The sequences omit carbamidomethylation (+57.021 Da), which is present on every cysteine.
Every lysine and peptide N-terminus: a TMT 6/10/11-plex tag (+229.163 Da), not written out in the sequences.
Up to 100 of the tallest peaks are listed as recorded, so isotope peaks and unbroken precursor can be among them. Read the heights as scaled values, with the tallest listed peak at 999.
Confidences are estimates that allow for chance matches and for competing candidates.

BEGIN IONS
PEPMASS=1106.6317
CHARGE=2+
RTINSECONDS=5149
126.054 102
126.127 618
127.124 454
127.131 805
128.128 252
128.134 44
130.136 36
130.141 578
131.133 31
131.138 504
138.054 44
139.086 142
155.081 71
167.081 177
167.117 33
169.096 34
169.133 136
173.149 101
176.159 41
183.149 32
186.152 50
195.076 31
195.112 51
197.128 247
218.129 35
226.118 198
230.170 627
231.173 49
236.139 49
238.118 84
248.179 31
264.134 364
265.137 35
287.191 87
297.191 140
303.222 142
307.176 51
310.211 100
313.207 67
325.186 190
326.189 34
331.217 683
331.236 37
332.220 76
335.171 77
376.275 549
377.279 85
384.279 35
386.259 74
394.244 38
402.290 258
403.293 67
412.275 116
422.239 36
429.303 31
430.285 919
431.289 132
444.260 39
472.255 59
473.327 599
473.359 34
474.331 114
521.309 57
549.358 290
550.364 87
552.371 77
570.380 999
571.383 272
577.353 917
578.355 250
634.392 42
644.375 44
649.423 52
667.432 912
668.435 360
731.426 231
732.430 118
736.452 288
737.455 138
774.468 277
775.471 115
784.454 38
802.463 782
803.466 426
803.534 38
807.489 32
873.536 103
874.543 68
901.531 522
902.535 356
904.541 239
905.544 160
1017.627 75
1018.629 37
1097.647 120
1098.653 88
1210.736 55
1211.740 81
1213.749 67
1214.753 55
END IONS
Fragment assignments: 126.13: reporter ion; 127.12: reporter ion; 127.13: reporter ion; 128.13: reporter ion; 128.13: reporter ion; 130.14: reporter ion; 130.14: reporter ion; 131.13: reporter ion; 131.14: reporter ion; 155.08: int PG; 167.12: int PP-CO; 169.10: int PA; 169.13: int VP-CO; 195.11: int PP; 197.13: int VP; 226.12: int PGA; 230.17: intact tag; 231.17: intact tag isotope; 303.22: a1; 310.21: int PVL; 325.19: int PGAV; 326.19: int PGAV isotope; 331.22: b1; 332.22: b1 isotope; 376.28: y1; 377.28: y1 isotope; 402.29: a2; 403.29: a2 isotope; 412.28: b2-H2O; 422.24: int PGAVP; 430.29: b2; 431.29: b2 isotope; 473.33: y2; 474.33: y2 isotope; 521.31: int PGAVPV; 549.36: a3; 550.36: a3 isotope; 552.37: y3-H2O; 570.38: y3; 571.38: y3 isotope; 577.35: b3; 578.36: b3 isotope; 649.42: y4-H2O; 667.43: y4; 668.44: y4 isotope; 731.43: b5; 732.43: b5 isotope; 736.45: y5-H3PO4; 737.46: y5-H3PO4 isotope; 774.47: a6; 775.47: a6 isotope; 784.45: b6-H2O; 802.46: b6; 803.47: b6 isotope; 807.49: y6-H3PO4; 873.54: a7; 874.54: a7 isotope; 901.53: b7; 902.54: b7 isotope; 904.54: y7-H3PO4; 905.54: y7-H3PO4 isotope; 1017.63: y8-H3PO4; 1018.63: y8-H3PO4 isotope; 1097.65: b9; 1098.65: b9 isotope; 1210.74: b10; 1211.74: b10 isotope; 1213.75: y10-H3PO4; 1214.75: y10-H3PO4 isotope
Interpretation: TVFPGAVPVLPAS[Phospho]PPPK
Certainty: 99%
Formula: C97[13C]8H169N20[15N]2O27P
Calculated mass: 2211.2474 Da
Source protein: Epidermal growth factor receptor substrate 15-like 1 (EPS15L1, Q9UBC2)
Residues: 217-233
Organism: Homo sapiens
Neutral mass: 2211.249 Da
Residues whose order the peaks leave open: P4-G5, P8-V9, P11-S13

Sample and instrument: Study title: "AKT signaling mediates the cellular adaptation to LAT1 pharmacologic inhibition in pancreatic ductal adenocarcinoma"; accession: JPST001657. Sampled organism(s): Homo sapiens. Proteolysis was carried out with trypsin. MS used: Q Exactive.